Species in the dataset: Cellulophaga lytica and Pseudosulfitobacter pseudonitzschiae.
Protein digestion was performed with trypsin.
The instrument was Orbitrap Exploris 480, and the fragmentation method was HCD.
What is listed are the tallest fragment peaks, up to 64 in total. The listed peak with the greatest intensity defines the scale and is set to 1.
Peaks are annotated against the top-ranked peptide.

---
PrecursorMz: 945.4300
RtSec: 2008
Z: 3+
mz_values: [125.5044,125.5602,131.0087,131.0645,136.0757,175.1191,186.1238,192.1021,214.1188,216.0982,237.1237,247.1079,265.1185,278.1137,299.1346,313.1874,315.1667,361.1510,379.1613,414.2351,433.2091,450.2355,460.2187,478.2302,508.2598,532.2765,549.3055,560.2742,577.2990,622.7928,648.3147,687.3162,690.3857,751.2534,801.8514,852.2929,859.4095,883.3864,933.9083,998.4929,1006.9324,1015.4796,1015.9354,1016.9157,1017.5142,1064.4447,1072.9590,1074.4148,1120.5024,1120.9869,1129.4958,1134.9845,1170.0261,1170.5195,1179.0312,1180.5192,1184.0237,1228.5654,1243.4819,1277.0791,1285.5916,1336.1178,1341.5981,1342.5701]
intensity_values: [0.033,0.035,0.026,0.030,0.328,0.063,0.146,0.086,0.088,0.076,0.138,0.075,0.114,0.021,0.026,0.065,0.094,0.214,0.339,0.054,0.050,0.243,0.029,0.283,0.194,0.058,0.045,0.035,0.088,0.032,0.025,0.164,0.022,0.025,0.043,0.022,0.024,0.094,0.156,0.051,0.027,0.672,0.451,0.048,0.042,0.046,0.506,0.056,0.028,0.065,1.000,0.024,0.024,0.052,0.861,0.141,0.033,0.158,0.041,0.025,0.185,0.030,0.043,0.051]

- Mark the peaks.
  175.1191	y1
648.3147	y4
508.2598	y7++
622.7928	y9++
687.3162	y10++
801.8514	y12++
883.3864	y13++
933.9083	y14++
1072.9590	y16++
1129.4958	y17++
1179.0312	y18++
1228.5654	y19++
1285.5916	y20++
1336.1178	y21++
265.1185	b2
379.1613	b3
478.2302	b4
577.2990	b5
690.3857	b6
998.4929	y7-NH3
1006.9324	y15-NH3++
1064.4447	y16-NH3++
1120.9869	y17-NH3++
1170.0261	y18-H2O++
1170.5195	y18-NH3++
1277.0791	y20-NH3++
247.1079	b2-H2O
361.1510	b3-H2O
460.2187	b4-H2O
560.2742	b5-NH3
237.1237	a2
450.2355	a4
549.3055	a5
186.1238	int(NV-CO)
214.1188	int(NV)
216.0982	int(TN)
278.1137	int(YN)
313.1874	int(NVV)
315.1667	int(TNV)
414.2351	int(TNVV)
136.0757	immonium Y

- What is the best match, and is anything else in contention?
    YTNVVLDYTYNDENDPNRFYYR (0.99)

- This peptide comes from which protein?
  Peptidase M28 (Celly_3141, F0RE03, Cellulophaga lytica), residues 432 to 453.

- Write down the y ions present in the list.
  y1, y4, y7, y9, y10, y12, y13, y14, y16, y17, y18, y19, y20 and y21.

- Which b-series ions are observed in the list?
  b2, b3, b4, b5 and b6.